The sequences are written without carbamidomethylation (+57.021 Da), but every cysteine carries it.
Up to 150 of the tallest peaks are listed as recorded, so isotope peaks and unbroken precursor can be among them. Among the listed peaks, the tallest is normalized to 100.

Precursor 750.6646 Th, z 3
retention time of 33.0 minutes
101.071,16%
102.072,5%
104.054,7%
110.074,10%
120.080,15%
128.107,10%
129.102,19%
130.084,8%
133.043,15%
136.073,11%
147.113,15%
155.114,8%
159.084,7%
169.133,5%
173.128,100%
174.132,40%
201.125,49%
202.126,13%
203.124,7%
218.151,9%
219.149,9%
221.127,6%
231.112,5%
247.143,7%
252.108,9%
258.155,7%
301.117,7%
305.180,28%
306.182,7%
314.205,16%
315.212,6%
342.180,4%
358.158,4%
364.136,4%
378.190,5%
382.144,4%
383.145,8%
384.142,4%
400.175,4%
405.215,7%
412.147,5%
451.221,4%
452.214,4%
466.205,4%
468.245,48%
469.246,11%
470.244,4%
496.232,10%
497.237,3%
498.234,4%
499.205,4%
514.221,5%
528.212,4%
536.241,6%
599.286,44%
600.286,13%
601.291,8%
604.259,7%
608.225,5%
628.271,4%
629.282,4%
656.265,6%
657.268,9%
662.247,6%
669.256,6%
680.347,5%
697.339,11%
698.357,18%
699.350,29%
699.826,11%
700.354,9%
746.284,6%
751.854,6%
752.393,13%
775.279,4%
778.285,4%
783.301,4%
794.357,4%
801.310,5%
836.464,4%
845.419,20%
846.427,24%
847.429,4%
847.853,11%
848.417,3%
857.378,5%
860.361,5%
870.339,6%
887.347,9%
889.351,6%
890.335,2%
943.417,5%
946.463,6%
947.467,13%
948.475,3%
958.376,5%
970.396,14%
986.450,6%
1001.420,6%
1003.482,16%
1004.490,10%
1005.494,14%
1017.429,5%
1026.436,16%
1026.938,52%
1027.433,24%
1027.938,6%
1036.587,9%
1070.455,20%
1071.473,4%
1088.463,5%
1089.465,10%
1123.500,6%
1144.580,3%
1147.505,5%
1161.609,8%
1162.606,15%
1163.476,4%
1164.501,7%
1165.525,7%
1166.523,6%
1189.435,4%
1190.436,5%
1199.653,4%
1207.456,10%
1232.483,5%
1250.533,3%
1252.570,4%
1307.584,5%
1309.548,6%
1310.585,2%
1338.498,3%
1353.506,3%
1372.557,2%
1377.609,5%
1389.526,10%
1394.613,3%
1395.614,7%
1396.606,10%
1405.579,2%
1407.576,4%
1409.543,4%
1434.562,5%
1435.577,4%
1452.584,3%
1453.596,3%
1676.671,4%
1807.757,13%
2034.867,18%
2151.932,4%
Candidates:
- TVLMNHCSGSCGTFVMYSAK: 0.99
Modified residues: only the fixed ones
Theoretical neutral mass: 2248.9738 Da
Mass error: -0.8 ppm
Bonds covered: 14 of 19
Species: Homo sapiens
Precursor neutral mass: 2248.972 Da
Explained peaks: 104.054 imm M, 110.074 imm H, 120.080 imm F, 129.102 y1-H2O, 130.084 y1-NH3, 133.043 imm C(cam), 136.073 imm Y, 147.113 y1, 173.128 a2, 201.125 b2, 202.126 b2 iso1, 218.151 y2, 305.180 y3, 306.182 y3 iso1, 314.205 b3, 382.144 internal-MYS, 405.215 internal-GTFV, 451.221 y4-NH3, 468.245 y4, 469.246 y4 iso1, 496.232 internal-LMNH, 497.237 internal-LMNH iso1, 599.286 y5, 600.286 y5 iso1, 601.291 y5 iso2, 680.347 y6-H2O, 698.357 y6, 845.419 y7, 943.417 b8, 946.463 y8, 986.450 y9-NH3, 1003.482 y9, 1004.490 y9 iso1, 1070.455 b10-NH3, 1250.533 y11, 1307.584 y12, 1394.613 y13, 1405.579 b13

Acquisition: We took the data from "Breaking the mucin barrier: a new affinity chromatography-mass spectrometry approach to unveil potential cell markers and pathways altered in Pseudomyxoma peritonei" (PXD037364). The study covers Homo sapiens and Trypanosoma cruzi cruzi. The proteins were cleaved with trypsin. For these measurements the instrument was TripleTOF 6600.